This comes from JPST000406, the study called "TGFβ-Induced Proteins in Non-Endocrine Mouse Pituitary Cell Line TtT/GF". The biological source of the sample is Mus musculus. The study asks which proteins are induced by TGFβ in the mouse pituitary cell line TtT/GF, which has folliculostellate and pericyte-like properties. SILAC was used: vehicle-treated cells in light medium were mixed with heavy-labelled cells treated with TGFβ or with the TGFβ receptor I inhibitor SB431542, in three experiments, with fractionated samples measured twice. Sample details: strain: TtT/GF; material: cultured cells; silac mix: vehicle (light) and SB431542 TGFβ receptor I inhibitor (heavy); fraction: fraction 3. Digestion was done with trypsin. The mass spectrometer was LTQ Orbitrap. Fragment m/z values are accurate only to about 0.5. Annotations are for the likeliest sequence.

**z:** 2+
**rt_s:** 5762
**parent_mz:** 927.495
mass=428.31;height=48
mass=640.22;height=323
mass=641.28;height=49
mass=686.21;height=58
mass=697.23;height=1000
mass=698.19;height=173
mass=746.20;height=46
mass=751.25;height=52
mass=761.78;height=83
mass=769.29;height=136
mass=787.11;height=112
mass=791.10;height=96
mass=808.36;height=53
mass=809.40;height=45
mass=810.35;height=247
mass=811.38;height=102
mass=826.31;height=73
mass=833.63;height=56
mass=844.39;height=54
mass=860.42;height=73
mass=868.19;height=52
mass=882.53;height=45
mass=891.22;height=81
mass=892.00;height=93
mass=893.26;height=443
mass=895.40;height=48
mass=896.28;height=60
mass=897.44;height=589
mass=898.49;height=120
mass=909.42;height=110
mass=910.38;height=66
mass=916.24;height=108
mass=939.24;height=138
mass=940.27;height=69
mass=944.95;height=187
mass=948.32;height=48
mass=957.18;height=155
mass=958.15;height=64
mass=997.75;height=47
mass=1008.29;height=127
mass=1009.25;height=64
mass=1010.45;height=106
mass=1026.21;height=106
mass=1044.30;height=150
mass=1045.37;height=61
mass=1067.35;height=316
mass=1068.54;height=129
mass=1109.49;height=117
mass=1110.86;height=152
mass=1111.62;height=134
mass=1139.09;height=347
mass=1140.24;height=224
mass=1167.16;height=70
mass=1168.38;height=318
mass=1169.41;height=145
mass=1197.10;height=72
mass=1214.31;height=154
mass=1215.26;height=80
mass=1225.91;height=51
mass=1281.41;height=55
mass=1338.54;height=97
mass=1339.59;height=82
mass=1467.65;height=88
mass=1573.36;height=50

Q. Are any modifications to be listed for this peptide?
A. Yes (a heavy SILAC label on K17).

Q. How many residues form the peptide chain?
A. 17 residues long.

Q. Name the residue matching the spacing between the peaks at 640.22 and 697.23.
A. It works out to 57.01, which fits glycine (G) (residue mass 57.02).

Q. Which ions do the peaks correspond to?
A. {"640.22": "y5", "686.21": "b6", "697.23": "y6", "698.19": "y6 13C", "769.29": "b7-H2O", "787.11": "b7", "791.10": "y15 2+", "810.35": "y7", "811.38": "y7 13C", "826.31": "b8-H2O", "844.39": "b8", "897.44": "y8", "898.49": "y8 13C", "939.24": "b9-H2O", "940.27": "b9-H2O 13C", "957.18": "b9", "958.15": "b9 13C", "1010.45": "y9", "1026.21": "b10-H2O", "1044.30": "b10", "1045.37": "b10 13C", "1067.35": "y10", "1068.54": "y10 13C", "1168.38": "y11", "1169.41": "y11 13C", "1214.31": "b12", "1215.26": "b12 13C", "1281.41": "y12", "1338.54": "y13", "1339.59": "y13 13C", "1467.65": "y14"}

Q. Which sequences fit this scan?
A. SWIEGLTGLSIGPDFQK[Label:13C(6)] (0.99)

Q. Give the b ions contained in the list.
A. b6, b7, b8, b9, b10 and b12.

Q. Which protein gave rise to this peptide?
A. Calponin-2 (Cnn2, Q08093), residues 36 to 52.

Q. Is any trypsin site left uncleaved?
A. None.